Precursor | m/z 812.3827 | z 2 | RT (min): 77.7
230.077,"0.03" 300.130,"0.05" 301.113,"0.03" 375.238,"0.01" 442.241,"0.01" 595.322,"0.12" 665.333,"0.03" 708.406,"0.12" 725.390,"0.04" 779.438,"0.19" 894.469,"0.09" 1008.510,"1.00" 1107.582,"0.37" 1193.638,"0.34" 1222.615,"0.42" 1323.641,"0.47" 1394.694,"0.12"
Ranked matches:
1) NDATDVNDALGYVTR [0.99]
Chemical formula: C67H106N20O27
Explained intensity: 86%
Bonds covered: 10 of 14
Protein: Collagen alpha-1(VI) chain (COL6A1, P12109)
Protein positions: 911-925
Cleavage: one end was not made by the enzyme
Marked peaks:
- b2, 230.077
- b3, 301.113
- y3, 375.238
- y5, 595.322
- y6, 708.406
- y7, 779.438
- y8, 894.469
- y9, 1008.510
- y10, 1107.582
- y11, 1222.615
- y12, 1323.641
- y13, 1394.694

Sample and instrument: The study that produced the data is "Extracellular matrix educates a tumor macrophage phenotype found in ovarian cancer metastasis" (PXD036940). The analysed material came from Homo sapiens. Conditions of this sample: clinical group: ovarian cancer metastasis; extract: ECM enrichment, urea solubilization, trypsin digest. The sample was digested using trypsin. Run on Q Exactive.